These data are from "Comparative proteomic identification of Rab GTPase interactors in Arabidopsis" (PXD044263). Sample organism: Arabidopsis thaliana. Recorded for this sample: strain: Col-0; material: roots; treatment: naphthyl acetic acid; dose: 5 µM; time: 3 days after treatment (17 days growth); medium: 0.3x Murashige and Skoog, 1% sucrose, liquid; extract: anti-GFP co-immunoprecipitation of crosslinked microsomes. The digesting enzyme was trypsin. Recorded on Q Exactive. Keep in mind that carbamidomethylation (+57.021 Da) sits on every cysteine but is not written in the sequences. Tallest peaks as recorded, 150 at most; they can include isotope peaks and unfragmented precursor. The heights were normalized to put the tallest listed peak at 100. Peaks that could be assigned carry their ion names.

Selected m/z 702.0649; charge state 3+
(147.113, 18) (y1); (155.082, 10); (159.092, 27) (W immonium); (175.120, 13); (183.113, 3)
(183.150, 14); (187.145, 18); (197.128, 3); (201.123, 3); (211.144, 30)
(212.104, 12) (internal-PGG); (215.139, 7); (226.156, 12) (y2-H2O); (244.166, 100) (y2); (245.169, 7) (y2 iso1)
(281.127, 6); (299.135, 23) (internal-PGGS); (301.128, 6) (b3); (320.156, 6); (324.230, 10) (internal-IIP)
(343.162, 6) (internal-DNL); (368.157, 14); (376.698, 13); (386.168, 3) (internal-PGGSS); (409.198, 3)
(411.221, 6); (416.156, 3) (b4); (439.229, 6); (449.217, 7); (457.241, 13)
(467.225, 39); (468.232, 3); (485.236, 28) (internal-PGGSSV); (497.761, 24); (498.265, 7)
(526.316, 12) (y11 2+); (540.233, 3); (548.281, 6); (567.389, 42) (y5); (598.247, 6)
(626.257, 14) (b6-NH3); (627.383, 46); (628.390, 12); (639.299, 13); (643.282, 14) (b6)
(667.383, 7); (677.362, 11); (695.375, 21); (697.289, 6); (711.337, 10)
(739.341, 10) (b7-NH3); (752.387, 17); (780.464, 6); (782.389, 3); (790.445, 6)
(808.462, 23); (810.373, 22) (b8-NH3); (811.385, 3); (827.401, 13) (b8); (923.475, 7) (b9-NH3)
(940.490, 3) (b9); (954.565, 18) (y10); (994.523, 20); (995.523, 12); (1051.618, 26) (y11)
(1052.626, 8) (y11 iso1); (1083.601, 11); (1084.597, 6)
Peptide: GGWDNLLAIIPGGSSVPLIPK
Assignment confidence: almost certain
Elemental formula: C98H158N24O27 | Theoretical neutral mass: 2103.1728 Da | Matched intensity: 47% | Source protein: NADH dehydrogenase [ubiquinone] flavoprotein 1, mitochondrial (At5g08530, Q9FNN5) | Position in protein: 332-352 | Protein's organism: Arabidopsis thaliana | Stretches of unproven order: G1-W3, N5-L6, L7-A8, G12-V16, P17-I19